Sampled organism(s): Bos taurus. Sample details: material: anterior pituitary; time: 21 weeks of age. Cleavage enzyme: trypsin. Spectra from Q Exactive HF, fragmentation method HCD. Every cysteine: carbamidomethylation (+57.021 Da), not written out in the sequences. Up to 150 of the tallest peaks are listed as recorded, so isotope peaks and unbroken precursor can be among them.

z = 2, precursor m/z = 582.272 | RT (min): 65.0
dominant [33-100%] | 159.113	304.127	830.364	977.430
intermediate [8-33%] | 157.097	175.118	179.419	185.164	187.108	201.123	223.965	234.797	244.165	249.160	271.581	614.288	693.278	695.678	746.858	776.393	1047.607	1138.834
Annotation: 175.118 (y1 +R); 614.288 (y4 +YFE); 830.364 (y6 +SE); 977.430 (y7 +F); 187.108 (b2 +SV); 159.113 (a2)
ID: SVFSEYFER
Est. probability: 99%
Molecular formula: C54H74N12O17 | Theoretical neutral mass: 1162.5295 Da | Residues the ladder does not order: S1-V2, S4-E5, Y6-E8